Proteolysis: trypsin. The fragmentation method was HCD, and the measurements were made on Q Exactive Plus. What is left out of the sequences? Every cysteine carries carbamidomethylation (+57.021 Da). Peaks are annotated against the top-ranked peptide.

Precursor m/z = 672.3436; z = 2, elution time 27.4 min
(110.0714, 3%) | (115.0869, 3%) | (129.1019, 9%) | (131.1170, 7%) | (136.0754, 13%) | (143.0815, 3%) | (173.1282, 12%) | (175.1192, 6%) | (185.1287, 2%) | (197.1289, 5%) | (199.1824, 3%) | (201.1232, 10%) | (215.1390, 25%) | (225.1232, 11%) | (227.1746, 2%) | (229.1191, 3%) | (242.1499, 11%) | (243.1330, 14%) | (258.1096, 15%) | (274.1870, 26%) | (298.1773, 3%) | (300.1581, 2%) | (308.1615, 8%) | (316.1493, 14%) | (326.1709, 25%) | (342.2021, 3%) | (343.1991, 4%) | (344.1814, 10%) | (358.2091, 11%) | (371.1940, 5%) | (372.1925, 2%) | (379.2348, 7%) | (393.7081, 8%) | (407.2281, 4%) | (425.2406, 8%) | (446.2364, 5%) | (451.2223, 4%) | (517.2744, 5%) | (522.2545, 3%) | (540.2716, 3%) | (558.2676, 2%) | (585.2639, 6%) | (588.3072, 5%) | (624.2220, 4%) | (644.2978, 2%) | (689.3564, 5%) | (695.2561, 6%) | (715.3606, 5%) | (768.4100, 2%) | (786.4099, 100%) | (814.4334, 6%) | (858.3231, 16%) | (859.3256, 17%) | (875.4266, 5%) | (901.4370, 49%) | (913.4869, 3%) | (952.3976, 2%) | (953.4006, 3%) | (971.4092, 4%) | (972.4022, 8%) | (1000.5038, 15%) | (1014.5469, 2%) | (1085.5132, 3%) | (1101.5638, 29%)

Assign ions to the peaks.
internal AA-CO (115.0869) | internal AA (143.0815) | internal TV-CO (173.1282) | y(1) (175.1192) | internal TV (201.1232) | a(2) (215.1390) | b(2)-H2O (225.1232) | b(2) (243.1330) | y(2) (274.1870) | internal TVD (316.1493) | b(3)-H2O (326.1709) | b(3) (344.1814) | y(8) 2+ (393.7081) | b(4)-H2O (425.2406) | y(4) (446.2364) | y(9) 2+ (451.2223) | y(5) (517.2744) | b(5)-H2O (540.2716) | y(6) (588.3072) | y(7) (689.3564) | y(8) (786.4099) | y(9) (901.4370) | y(10) (1000.5038)

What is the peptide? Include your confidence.
ELTVDPTAAGDVR
P(correct): 99%